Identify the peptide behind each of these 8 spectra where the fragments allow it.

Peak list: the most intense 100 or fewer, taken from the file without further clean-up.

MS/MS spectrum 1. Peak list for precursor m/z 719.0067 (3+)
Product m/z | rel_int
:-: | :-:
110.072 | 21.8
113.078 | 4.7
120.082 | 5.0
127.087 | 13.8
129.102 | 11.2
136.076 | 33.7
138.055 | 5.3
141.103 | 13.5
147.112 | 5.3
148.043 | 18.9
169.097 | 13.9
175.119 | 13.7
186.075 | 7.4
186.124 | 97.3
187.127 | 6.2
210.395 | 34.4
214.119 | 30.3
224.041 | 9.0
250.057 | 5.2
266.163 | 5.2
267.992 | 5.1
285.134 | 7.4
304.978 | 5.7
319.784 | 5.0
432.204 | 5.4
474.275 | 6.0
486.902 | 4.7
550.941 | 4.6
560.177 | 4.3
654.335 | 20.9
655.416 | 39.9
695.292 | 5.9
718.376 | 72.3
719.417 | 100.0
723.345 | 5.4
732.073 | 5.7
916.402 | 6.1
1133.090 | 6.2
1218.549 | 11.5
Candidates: no peptide assigned

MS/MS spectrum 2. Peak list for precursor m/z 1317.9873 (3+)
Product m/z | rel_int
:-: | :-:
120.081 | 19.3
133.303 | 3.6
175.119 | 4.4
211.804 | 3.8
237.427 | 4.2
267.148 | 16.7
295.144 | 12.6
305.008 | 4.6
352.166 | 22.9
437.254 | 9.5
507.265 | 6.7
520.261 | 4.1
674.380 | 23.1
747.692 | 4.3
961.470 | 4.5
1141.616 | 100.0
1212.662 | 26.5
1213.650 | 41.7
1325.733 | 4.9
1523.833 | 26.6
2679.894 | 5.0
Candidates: no reliable match

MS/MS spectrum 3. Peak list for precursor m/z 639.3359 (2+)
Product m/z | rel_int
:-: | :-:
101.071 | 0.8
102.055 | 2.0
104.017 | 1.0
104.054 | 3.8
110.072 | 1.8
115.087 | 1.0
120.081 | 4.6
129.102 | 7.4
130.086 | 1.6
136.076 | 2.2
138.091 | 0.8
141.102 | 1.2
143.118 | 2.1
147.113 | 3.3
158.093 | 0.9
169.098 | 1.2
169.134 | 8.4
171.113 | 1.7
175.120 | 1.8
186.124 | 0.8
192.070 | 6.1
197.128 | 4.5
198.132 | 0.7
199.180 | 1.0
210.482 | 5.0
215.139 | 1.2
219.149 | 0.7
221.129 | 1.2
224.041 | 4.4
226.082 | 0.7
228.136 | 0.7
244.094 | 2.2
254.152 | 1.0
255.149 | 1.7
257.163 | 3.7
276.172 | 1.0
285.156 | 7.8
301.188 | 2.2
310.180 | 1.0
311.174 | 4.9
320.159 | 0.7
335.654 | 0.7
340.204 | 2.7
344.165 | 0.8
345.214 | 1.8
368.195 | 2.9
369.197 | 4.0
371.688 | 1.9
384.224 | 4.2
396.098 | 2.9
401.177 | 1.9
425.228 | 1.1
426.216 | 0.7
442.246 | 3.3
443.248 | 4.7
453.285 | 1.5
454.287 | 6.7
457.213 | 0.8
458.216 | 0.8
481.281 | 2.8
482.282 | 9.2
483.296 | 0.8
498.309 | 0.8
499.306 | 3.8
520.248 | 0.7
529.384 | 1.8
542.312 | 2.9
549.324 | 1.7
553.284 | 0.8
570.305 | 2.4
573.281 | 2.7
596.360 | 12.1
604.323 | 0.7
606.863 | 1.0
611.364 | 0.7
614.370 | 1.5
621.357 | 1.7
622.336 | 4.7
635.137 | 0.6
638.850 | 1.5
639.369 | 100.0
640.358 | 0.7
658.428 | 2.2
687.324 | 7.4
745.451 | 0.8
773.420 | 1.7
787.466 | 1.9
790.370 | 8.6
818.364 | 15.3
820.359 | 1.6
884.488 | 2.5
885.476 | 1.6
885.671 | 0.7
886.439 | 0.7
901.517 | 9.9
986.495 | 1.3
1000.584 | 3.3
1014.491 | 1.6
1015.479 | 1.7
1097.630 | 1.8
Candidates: unidentified

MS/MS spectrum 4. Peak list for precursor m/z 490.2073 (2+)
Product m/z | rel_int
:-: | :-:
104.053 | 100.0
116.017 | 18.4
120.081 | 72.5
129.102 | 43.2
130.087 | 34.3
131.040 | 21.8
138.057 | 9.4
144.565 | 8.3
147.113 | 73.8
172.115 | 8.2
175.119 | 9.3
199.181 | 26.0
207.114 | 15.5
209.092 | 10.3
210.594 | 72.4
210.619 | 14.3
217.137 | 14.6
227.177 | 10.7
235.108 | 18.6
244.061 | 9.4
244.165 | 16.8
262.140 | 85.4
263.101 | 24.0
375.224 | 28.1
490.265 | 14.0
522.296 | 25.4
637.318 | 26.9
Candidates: none found

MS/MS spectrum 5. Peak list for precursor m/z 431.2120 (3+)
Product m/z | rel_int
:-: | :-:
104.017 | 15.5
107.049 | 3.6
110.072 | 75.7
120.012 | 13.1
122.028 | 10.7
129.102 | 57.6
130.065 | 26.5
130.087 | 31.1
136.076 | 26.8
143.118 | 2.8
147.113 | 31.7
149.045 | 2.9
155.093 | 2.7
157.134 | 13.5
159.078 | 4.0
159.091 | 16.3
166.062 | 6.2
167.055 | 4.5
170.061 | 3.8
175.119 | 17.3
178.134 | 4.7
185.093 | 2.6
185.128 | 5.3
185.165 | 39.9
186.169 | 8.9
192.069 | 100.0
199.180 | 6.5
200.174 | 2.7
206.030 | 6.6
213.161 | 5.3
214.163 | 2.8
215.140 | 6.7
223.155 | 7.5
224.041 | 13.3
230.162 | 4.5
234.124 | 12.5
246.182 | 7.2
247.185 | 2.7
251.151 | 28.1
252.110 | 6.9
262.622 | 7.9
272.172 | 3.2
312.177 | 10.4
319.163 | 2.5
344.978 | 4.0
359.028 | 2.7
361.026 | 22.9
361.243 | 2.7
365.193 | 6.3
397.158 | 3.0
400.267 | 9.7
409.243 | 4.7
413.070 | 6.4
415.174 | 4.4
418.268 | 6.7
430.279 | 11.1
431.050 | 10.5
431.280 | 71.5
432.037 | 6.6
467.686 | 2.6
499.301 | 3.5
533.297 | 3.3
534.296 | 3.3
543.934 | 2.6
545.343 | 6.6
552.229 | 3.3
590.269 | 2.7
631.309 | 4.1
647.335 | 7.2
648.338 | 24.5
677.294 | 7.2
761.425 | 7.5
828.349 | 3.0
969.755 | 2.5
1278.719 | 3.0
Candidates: unknown

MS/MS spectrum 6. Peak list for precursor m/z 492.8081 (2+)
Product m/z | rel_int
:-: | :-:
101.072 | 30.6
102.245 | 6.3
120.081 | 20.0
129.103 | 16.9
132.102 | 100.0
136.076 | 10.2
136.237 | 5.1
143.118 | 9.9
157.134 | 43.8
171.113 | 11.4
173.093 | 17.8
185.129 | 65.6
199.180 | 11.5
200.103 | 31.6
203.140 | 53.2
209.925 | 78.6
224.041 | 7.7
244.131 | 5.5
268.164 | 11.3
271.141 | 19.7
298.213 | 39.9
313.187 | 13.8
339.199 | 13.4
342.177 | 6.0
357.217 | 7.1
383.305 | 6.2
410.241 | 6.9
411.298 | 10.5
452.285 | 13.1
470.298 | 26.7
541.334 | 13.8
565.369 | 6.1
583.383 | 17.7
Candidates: unassigned

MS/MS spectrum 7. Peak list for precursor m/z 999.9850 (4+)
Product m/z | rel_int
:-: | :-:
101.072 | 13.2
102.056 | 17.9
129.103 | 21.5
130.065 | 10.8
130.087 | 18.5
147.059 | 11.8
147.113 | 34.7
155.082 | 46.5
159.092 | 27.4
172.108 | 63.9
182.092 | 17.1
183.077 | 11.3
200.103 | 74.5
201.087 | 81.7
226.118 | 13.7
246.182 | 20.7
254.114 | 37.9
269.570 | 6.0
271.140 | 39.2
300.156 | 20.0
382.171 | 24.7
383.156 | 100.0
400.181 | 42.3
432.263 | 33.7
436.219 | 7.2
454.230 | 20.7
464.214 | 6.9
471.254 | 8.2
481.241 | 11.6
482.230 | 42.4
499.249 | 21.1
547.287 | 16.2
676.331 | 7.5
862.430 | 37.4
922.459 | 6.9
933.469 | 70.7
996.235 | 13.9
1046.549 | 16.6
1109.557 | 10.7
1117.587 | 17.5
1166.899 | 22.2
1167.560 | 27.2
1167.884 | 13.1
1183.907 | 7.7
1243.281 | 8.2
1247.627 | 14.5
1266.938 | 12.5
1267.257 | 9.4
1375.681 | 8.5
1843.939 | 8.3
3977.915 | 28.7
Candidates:
#1 QAAEVC[+71.0371]GGGGGGRPDMAQAGGKQPEKLEEALASVEDWVK (confidence 0.90)
Fragment annotation:
mz,ion
383.156,b4-NH3
201.087,AE internal
200.103,b2
933.469,y8
172.108,a2
482.230,b5-NH3
400.181,b4
271.140,b3
254.114,b3-NH3
862.430,y7
147.113,y1
432.263,y3
159.092,Imm-W
382.171,b4-H2O
1166.899,y34+++
129.103,y1-H2O
499.249,b5
246.182,y2
300.156,AEV internal
130.087,y1-NH3
102.056,Imm-E
1117.587,y10
182.092,b2-H2O
1046.549,y9
547.287,y4
226.118,QP internal
101.072,a1
481.241,b5-H2O
183.077,b2-NH3
1375.681,y12
471.254,a5
676.331,y5

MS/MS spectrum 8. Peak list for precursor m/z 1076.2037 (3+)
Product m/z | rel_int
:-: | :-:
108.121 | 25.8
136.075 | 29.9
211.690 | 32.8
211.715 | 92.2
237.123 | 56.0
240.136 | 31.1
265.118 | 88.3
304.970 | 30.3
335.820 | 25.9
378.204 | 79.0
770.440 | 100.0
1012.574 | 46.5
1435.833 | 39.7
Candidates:
#1 TYIVSQFEDAGVGYNM(ox)PAAAILEGPLDIQK (confidence 0.60)
Fragment annotation:
mz,ion
770.440,y7
265.118,b2
378.204,b3
237.123,a2
1012.574,y9
1435.833,y14
240.136,PAA internal
136.075,Imm-Y

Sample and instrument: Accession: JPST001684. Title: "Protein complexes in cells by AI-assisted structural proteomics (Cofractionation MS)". The sample originates from Bacillus subtilis subsp. subtilis str. 168. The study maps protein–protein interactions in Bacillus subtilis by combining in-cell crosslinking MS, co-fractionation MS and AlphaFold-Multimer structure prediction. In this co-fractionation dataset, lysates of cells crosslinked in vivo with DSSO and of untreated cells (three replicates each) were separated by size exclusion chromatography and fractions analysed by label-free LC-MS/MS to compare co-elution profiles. Protease for the digest: trypsin. Instrument: Q Exactive.